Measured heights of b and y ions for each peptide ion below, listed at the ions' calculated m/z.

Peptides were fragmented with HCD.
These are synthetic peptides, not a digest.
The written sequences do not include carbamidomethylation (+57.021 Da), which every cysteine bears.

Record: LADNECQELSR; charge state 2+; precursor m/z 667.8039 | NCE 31
* 175.12 -> 160 = y1,
* 185.13 -> 381 = b2,
* 262.15 -> 416 = y2,
* 300.16 -> 155 = b3,
* 375.24 -> 318 = y3,
* 396.69 -> 24 = y6²⁺,
* 414.20 -> 17 = b4,
* 504.28 -> 355 = y4,
* 518.23 -> 27 = y8²⁺,
* 543.24 -> 104 = b5,
* 575.74 -> 20 = y9²⁺,
* 611.26 -> 55 = y10²⁺,
* 632.34 -> 432 = y5,
* 792.37 -> 1000 = y6,
* 921.41 -> 479 = y7,
* 1035.45 -> 461 = y8,
* 1150.48 -> 884 = y9,
* 1221.52 -> 313 = y10

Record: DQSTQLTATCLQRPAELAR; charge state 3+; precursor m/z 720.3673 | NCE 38
* 175.12 -> 945 = y1,
* 244.09 -> 828 = b2,
* 246.16 -> 83 = y2,
* 331.12 -> 143 = b3,
* 359.24 -> 235 = y3,
* 406.74 -> 19 = y7²⁺,
* 470.77 -> 38 = y8²⁺,
* 527.31 -> 75 = y9²⁺,
* 559.32 -> 24 = y5,
* 607.33 -> 109 = y10²⁺,
* 656.37 -> 489 = y6,
* 657.85 -> 230 = y11²⁺,
* 693.37 -> 418 = y12²⁺,
* 743.89 -> 1000 = y13²⁺,
* 800.44 -> 782 = y14²⁺,
* 864.46 -> 415 = y15²⁺,
* 914.99 -> 326 = y16²⁺,
* 958.50 -> 569 = y17²⁺

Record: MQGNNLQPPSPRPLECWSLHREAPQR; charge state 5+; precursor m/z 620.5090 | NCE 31
* 175.12 -> 54 = y1,
* 260.11 -> 85 = b2,
* 317.13 -> 18 = b3,
* 378.71 -> 14 = y6²⁺,
* 400.23 -> 11 = y3,
* 431.17 -> 25 = b4,
* 447.24 -> 28 = y7²⁺,
* 471.27 -> 23 = y4,
* 480.57 -> 7 = y11³⁺,
* 503.78 -> 32 = y8²⁺,
* 545.21 -> 248 = b5,
* 547.30 -> 93 = y9²⁺,
* 600.31 -> 19 = y5,
* 640.34 -> 54 = y10²⁺,
* 658.30 -> 61 = b6,
* 678.01 -> 44 = y16³⁺,
* 707.03 -> 41 = y17³⁺,
* 709.35 -> 7 = b13²⁺,
* 720.35 -> 65 = y11²⁺,
* 739.38 -> 311 = y18³⁺,
* 771.73 -> 1000 = y19³⁺,
* 786.36 -> 24 = b7,
* 814.41 -> 105 = y20³⁺,
* 852.11 -> 14 = y21³⁺,
* 890.12 -> 11 = y22³⁺

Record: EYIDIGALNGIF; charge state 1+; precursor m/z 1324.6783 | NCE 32
* 166.09 -> 47 = y1,
* 279.17 -> 32 = y2,
* 293.11 -> 775 = b2,
* 336.19 -> 33 = y3,
* 406.20 -> 286 = b3,
* 521.22 -> 1000 = b4,
* 634.31 -> 161 = b5,
* 691.33 -> 224 = b6,
* 762.37 -> 615 = b7,
* 875.45 -> 91 = b8,
* 989.49 -> 27 = b9,
* 1046.52 -> 141 = b10

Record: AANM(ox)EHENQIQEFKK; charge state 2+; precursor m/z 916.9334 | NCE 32
* 147.11 -> 186 = y1,
* 275.21 -> 751 = y2,
* 422.28 -> 487 = y3,
* 551.32 -> 376 = y4,
* 650.84 -> 305 = y10²⁺,
* 679.38 -> 456 = y5,
* 799.30 -> 321 = b7,
* 845.90 -> 415 = y13²⁺,
* 1034.56 -> 496 = y8,
* 1041.41 -> 355 = b9,
* 1154.49 -> 420 = b10,
* 1163.61 -> 405 = y9,
* 1300.66 -> 1000 = y10,
* 1411.59 -> 276 = b12

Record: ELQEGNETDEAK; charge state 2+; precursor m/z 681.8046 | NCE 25
* 147.11 -> 143 = y1,
* 218.15 -> 241 = y2,
* 243.13 -> 204 = b2,
* 347.19 -> 104 = y3,
* 371.19 -> 231 = b3,
* 403.68 -> 5 = y7²⁺,
* 432.19 -> 16 = y8²⁺,
* 462.22 -> 188 = y4,
* 496.71 -> 14 = y9²⁺,
* 500.24 -> 107 = b4,
* 557.26 -> 24 = b5,
* 560.74 -> 770 = y10²⁺,
* 563.27 -> 339 = y5,
* 617.28 -> 106 = y11²⁺,
* 671.30 -> 18 = b6,
* 692.31 -> 241 = y6,
* 800.34 -> 20 = b7,
* 806.35 -> 204 = y7,
* 863.37 -> 1000 = y8,
* 901.39 -> 6 = b8,
* 992.42 -> 831 = y9,
* 1016.42 -> 10 = b9,
* 1120.48 -> 215 = y10,
* 1145.46 -> 16 = b10,
* 1216.50 -> 10 = b11,
* 1233.56 -> 2 = y11

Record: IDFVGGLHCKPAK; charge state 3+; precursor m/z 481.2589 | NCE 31
* 147.11 -> 204 = y1,
* 218.15 -> 56 = y2,
* 229.12 -> 375 = b2,
* 315.20 -> 304 = y3,
* 370.70 -> 77 = y6²⁺,
* 376.19 -> 78 = b3,
* 427.24 -> 15 = y7²⁺,
* 443.30 -> 53 = y4,
* 455.75 -> 80 = y8²⁺,
* 475.26 -> 214 = b4,
* 484.26 -> 832 = y9²⁺,
* 533.79 -> 528 = y10²⁺,
* 589.30 -> 34 = b6,
* 603.33 -> 162 = y5,
* 607.33 -> 892 = y11²⁺,
* 664.84 -> 1000 = y12²⁺,
* 740.39 -> 175 = y6,
* 853.47 -> 29 = y7,
* 910.49 -> 43 = y8,
* 967.51 -> 292 = y9,
* 1066.58 -> 52 = y10

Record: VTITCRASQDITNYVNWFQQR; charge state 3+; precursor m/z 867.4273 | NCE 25
* 175.12 -> 163 = y1,
* 201.12 -> 636 = b2,
* 303.18 -> 110 = y2,
* 431.24 -> 247 = y3,
* 489.25 -> 152 = y7²⁺,
* 566.77 -> 477 = b10²⁺,
* 578.30 -> 430 = y4,
* 623.32 -> 57 = b11²⁺,
* 673.84 -> 256 = b12²⁺,
* 730.86 -> 171 = b13²⁺,
* 764.38 -> 323 = y5,
* 802.42 -> 122 = b7,
* 812.39 -> 591 = b14²⁺,
* 856.41 -> 177 = y13²⁺,
* 878.43 -> 1000 = y6,
* 889.46 -> 152 = b8,
* 977.50 -> 625 = y7,
* 1011.99 -> 162 = b17²⁺,
* 1017.51 -> 113 = b9,
* 1132.54 -> 223 = b10,
* 1140.56 -> 264 = y8,
* 1144.04 -> 107 = y18²⁺,
* 1245.63 -> 201 = b11,
* 1254.60 -> 239 = y9,
* 1346.67 -> 132 = b12,
* 1355.65 -> 283 = y10,
* 1460.72 -> 120 = b13

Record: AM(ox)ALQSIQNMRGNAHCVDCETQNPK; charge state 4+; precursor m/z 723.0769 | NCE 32
* 147.11 -> 119 = y1,
* 219.08 -> 1000 = b2,
* 244.17 -> 663 = y2,
* 290.12 -> 996 = b3,
* 358.21 -> 179 = y3,
* 486.27 -> 63 = y4,
* 587.31 -> 144 = y5,
* 630.81 -> 66 = b11²⁺,
* 694.29 -> 127 = y11²⁺,
* 716.35 -> 123 = b13²⁺,
* 716.36 -> 123 = y6,
* 787.02 -> 380 = y20³⁺,
* 815.34 -> 79 = y14²⁺,
* 829.70 -> 342 = y21³⁺,
* 867.40 -> 391 = y22³⁺,
* 876.39 -> 300 = y7,
* 891.08 -> 560 = y23³⁺,
* 991.41 -> 342 = y8,
* 1007.46 -> 84 = b18²⁺,
* 1015.93 -> 204 = y17²⁺,
* 1079.96 -> 185 = y18²⁺,
* 1090.48 -> 319 = y9,
* 1136.50 -> 192 = y19²⁺,
* 1180.02 -> 309 = y20²⁺,
* 1244.05 -> 67 = y21²⁺,
* 1250.51 -> 258 = y10

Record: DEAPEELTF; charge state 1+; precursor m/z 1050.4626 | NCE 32
* 245.08 -> 1000 = b2,
* 267.13 -> 470 = y2,
* 316.11 -> 612 = b3,
* 671.25 -> 532 = b6,
* 735.36 -> 796 = y6,
* 784.34 -> 281 = b7

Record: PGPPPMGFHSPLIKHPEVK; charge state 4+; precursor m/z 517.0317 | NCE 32
* 147.11 -> 587 = y1,
* 155.08 -> 1000 = b2,
* 246.18 -> 652 = y2,
* 252.13 -> 205 = b3,
* 305.17 -> 176 = y5²⁺,
* 349.19 -> 372 = b4,
* 428.92 -> 106 = y11³⁺,
* 459.72 -> 108 = b9²⁺,
* 472.28 -> 965 = y4,
* 530.83 -> 252 = y9²⁺,
* 572.98 -> 236 = y15³⁺,
* 577.28 -> 105 = b6,
* 605.33 -> 650 = y16³⁺,
* 608.30 -> 199 = b12²⁺,
* 609.34 -> 388 = y5,
* 634.30 -> 113 = b7,
* 640.34 -> 107 = b18³⁺,
* 737.43 -> 220 = y6,
* 744.92 -> 115 = y13²⁺,
* 781.37 -> 107 = b8,
* 810.44 -> 128 = y14²⁺,
* 858.97 -> 495 = y15²⁺,
* 907.49 -> 761 = y16²⁺,
* 1060.65 -> 208 = y9,
* 1147.68 -> 93 = y10

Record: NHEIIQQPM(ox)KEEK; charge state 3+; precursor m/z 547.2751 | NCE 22
* 147.11 -> 94 = y1,
* 252.11 -> 471 = b2,
* 276.16 -> 414 = y2,
* 304.16 -> 29 = b5²⁺,
* 368.19 -> 179 = b6²⁺,
* 381.15 -> 87 = b3,
* 389.19 -> 177 = y6²⁺,
* 432.22 -> 63 = b7²⁺,
* 494.24 -> 132 = b4,
* 573.79 -> 103 = y9²⁺,
* 607.32 -> 190 = b5,
* 618.31 -> 27 = b10²⁺,
* 630.34 -> 224 = y10²⁺,
* 682.84 -> 662 = b11²⁺,
* 694.86 -> 1000 = y11²⁺,
* 735.38 -> 109 = b6,
* 747.36 -> 198 = b12²⁺,
* 777.38 -> 365 = y6,
* 863.44 -> 73 = b7,
* 905.44 -> 33 = y7

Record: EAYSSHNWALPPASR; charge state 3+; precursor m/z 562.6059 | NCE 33
* 175.12 -> 121 = y1,
* 201.09 -> 20 = b2,
* 215.62 -> 55 = y4²⁺,
* 264.15 -> 421 = y5²⁺,
* 333.19 -> 36 = y3,
* 364.15 -> 20 = b3,
* 430.24 -> 396 = y4,
* 527.29 -> 1000 = y5,
* 574.80 -> 14 = y10²⁺,
* 640.38 -> 145 = y6,
* 711.41 -> 101 = y7,
* 789.32 -> 20 = b7,
* 897.49 -> 49 = y8,
* 975.40 -> 40 = b8,
* 1046.43 -> 78 = b9

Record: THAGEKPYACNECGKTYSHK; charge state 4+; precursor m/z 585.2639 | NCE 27
* 147.11 -> 72 = y1,
* 239.11 -> 544 = b2,
* 284.17 -> 14 = y2,
* 310.15 -> 111 = b3,
* 312.66 -> 13 = b6²⁺,
* 318.16 -> 12 = y5²⁺,
* 361.19 -> 33 = b7²⁺,
* 371.20 -> 10 = y3,
* 442.72 -> 35 = b8²⁺,
* 478.24 -> 28 = b9²⁺,
* 490.73 -> 69 = y8²⁺,
* 496.22 -> 40 = b5,
* 534.27 -> 20 = y4,
* 555.26 -> 10 = y9²⁺,
* 558.25 -> 22 = b10²⁺,
* 568.58 -> 12 = b15³⁺,
* 572.25 -> 280 = y14³⁺,
* 602.26 -> 18 = b16³⁺,
* 612.28 -> 15 = y10²⁺,
* 614.95 -> 15 = y15³⁺,
* 615.27 -> 17 = b11²⁺,
* 624.31 -> 52 = b6,
* 635.31 -> 61 = y5,
* 657.96 -> 26 = y16³⁺,
* 676.97 -> 186 = y17³⁺,
* 679.79 -> 41 = b12²⁺,
* 692.29 -> 54 = y11²⁺,
* 700.65 -> 1000 = y18³⁺,
* 727.81 -> 77 = y12²⁺,
* 731.31 -> 84 = b19³⁺,
* 746.33 -> 15 = y19³⁺,
* 759.81 -> 14 = b13²⁺,
* 788.32 -> 17 = b14²⁺,
* 809.34 -> 43 = y13²⁺,
* 820.43 -> 23 = y7,
* 852.37 -> 16 = b15²⁺,
* 857.87 -> 128 = y14²⁺,
* 986.44 -> 15 = y16²⁺